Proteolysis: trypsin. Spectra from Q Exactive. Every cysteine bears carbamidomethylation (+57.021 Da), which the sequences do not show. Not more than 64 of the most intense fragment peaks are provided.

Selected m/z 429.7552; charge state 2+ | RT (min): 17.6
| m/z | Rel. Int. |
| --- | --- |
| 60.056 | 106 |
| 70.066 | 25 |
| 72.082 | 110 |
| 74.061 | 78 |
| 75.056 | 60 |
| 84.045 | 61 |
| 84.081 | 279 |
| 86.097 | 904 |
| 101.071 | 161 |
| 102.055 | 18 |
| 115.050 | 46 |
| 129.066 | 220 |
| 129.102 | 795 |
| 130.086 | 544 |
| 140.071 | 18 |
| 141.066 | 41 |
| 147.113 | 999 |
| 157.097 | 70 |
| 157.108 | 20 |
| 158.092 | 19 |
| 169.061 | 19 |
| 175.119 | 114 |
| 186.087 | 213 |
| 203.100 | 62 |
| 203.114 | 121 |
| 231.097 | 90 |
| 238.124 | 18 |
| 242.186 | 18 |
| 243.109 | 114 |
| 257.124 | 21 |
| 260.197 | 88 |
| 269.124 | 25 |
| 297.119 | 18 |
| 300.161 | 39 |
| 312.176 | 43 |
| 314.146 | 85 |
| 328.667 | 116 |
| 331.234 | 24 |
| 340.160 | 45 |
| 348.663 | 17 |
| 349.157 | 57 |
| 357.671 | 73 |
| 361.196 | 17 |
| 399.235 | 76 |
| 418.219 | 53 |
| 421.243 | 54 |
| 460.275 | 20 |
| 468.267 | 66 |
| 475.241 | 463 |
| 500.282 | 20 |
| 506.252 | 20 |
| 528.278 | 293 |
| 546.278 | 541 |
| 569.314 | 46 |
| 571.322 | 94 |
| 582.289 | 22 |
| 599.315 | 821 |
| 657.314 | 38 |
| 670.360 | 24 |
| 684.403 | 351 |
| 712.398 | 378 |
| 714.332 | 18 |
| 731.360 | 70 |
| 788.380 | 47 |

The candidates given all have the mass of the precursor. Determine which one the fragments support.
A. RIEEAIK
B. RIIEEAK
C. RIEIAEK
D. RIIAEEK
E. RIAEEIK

A.

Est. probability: 0.90
What each peak is:
mz,ion
84.045,immonium E-H2O
84.081,immonium K-NH3
86.097,immonium L/I
102.055,immonium E
129.102,y1-H2O
130.086,y1-NH3
147.113,y1
242.186,y2-H2O
260.197,y2
300.161,b5 2+
331.234,y3
399.235,b3
421.243,p-NH3 2+
460.275,y4
500.282,a4
528.278,b4
571.322,a5
582.289,b5-NH3
599.315,b5
684.403,a6
712.398,b6